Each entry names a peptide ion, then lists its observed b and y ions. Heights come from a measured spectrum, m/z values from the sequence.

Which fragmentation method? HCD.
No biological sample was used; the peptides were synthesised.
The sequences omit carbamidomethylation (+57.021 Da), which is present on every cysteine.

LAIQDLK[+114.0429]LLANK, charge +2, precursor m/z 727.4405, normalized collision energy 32
147.113 19 y1
185.128 67 b2
261.156 46 y2
298.213 19 b3
332.193 54 y3
426.271 4 b4
445.277 39 y4
541.298 24 b5
558.361 46 y5
578.838 17 y9 2+
597.366 5 b10 2+
635.380 32 y10 2+
654.382 9 b6
670.898 18 y11 2+
800.499 45 y6
896.520 21 b7
913.583 33 y7
1009.604 14 b8
1028.610 100 y8
1156.668 74 y9
1269.753 21 y10

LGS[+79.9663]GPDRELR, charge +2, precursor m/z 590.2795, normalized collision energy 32
171.113 3 b2
175.119 29 y1
288.203 100 y2
393.217 8 y6 2+
417.246 7 y3
421.728 70 y7 2+
505.227 7 y8 2+
573.347 17 y4

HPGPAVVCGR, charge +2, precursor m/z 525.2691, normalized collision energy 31
175.119 3 y1
235.119 87 b2
292.140 4 b3
379.703 32 y7 2+
392.171 4 y3
408.213 6 y8 2+
456.740 67 y9 2+
491.239 12 y4
590.308 11 y5
661.345 7 y6
758.398 35 y7
815.419 100 y8
912.472 43 y9

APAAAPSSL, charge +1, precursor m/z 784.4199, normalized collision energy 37
132.102 4 y1
169.097 48 b2
219.134 14 y2
240.134 100 b3
306.166 10 y3
311.171 95 b4
382.208 15 b5
403.219 38 y4
474.256 7 y5

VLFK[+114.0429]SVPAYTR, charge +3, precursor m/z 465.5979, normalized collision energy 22
213.160 15 b2
304.164 97 y5 2+
345.203 1 b5 2+
360.228 2 b3
394.737 8 b6 2+
439.230 9 y3
510.267 11 y4
518.283 2 y8 2+
591.817 24 y9 2+
602.366 4 b4
607.320 100 y5
648.359 3 y10 2+
689.398 9 b5
788.466 18 b6
793.420 4 y7

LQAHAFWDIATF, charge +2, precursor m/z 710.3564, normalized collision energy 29
166.086 28 y1
242.150 18 b2
267.134 68 y2
338.171 7 y3
450.246 7 b4
485.233 47 b8 2+
521.283 22 b5
541.775 16 b9 2+
627.817 11 b11 2+
668.352 22 b6
854.431 15 b7
969.458 100 b8
1082.542 52 b9
1153.579 61 b10

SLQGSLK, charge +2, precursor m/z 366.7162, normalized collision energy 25
147.113 17 y1
201.123 35 b2
260.197 8 y2
266.658 5 y5 2+
323.200 8 y6 2+
347.229 9 y3
386.203 3 b4
404.250 40 y4
532.309 100 y5
645.393 5 y6

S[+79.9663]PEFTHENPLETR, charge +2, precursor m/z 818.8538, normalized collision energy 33
175.119 20 y1
265.058 10 b2
276.167 71 y2
394.101 24 b3
405.209 13 y3
498.249 50 y8 2+
518.293 5 y4
548.773 23 y9 2+
615.346 76 y5
622.307 70 y10 2+
686.828 17 y11 2+
729.389 83 y6
735.355 85 y12 2+
858.432 95 y7
995.490 95 y8
1022.362 2 b8
1096.538 83 y9
1243.607 100 y10
1372.649 10 y11

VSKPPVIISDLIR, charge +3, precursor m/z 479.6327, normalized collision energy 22
175.119 2 y1
187.108 3 b2
255.158 3 b5 2+
288.203 4 y2
302.177 5 y5 2+
304.692 7 b6 2+
358.719 22 y6 2+
361.234 21 b7 2+
401.287 9 y3
415.261 6 y7 2+
417.776 11 b8 2+
461.292 4 b9 2+
509.308 2 b5
516.314 22 y4
518.805 2 b10 2+
561.848 14 y10 2+
603.346 100 y5
608.377 43 b6
625.895 9 y11 2+
669.411 22 y12 2+
716.430 49 y6
721.461 57 b7
829.514 9 y7
834.545 3 b8

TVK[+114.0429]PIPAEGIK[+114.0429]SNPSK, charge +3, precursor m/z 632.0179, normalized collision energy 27
147.113 4 y1
201.123 16 b2
234.145 2 y2
331.198 14 y3
375.729 5 b6 2+
387.709 9 y6 2+
411.248 2 b7 2+
443.261 49 b3
445.241 6 y4
472.762 16 y8 2+
475.769 3 b8 2+
504.280 3 b9 2+
532.273 25 y5
537.283 5 y9 2+
572.801 1 y10 2+
621.328 100 y11 2+
653.398 21 b5
677.870 5 y12 2+
681.891 3 b11 2+
726.396 55 y13 2+
774.410 35 y6
782.428 3 b13 2+
821.488 7 b7
847.465 64 y14 2+
874.471 1 b15 2+
887.495 4 y7
944.516 20 y8
950.531 5 b8
1007.552 12 b9
1073.559 11 y9
1120.636 3 b10
1144.596 5 y10
1241.648 23 y11

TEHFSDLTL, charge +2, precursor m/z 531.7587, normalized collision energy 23
132.102 59 y1
231.098 3 b2
233.150 61 y2
359.146 1 b6 2+
368.156 5 b3
415.688 7 b7 2+
466.211 47 b8 2+
515.225 4 b4
602.257 3 b5
717.284 23 b6
830.368 100 b7
931.416 73 b8